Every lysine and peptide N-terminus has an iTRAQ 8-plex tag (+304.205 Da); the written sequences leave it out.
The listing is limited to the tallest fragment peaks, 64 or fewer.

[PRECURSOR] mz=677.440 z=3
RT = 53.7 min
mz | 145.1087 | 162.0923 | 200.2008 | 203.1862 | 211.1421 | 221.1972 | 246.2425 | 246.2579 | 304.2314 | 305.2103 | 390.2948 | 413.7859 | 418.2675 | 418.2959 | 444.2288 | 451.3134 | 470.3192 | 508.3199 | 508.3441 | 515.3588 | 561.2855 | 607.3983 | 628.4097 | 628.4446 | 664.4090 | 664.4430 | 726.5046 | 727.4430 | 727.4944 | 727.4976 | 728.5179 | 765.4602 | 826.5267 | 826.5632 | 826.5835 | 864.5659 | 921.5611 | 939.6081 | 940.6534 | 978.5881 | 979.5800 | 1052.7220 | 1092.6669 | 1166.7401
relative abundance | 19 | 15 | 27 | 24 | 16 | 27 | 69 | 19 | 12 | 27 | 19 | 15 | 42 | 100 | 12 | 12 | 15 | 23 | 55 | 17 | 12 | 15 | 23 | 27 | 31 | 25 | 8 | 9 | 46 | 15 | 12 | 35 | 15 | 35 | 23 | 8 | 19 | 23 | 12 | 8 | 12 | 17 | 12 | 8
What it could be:
1. IPLVVLLGGVTGVGK, probability 0.99
Elemental formula: C81[13C]14H168N22[15N]2O23
Theoretical neutral mass: 2029.3125 Da
Share of listed intensity explained: 45%
Bonds covered: 13 of 14
Source protein: 2-phosphoglycerate kinase (pgk2, A0A097QWC0)
Taxon: Thermococcus eurythermalis
Measured neutral mass: 2029.298 Da
Order not fixed by the main ion series: none
Peak labels:
211.1421	int(PL)
305.2103	cleaved tag
390.2948	a1
418.2959	b1
451.3134	y1
508.3441	y2
515.3588	b2
607.3983	y3
628.4446	b3
664.4430	y4
727.4976	b4
765.4602	y5
826.5632	b5
864.5659	y6
921.5611	y7
978.5881	y8
1052.7220	b7
1166.7401	b9

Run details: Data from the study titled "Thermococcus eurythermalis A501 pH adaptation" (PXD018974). The sample was prepared from Thermococcus eurythermalis. Recorded for this sample: strain: A501; material: cells; medium: Thermococcales rich medium; time: mid-exponential phase; mixed conditions: pH 4, pH 7 (control), pH 9; genome: CP008887-CP008888. The protease here was trypsin. Instrument | TripleTOF 5600.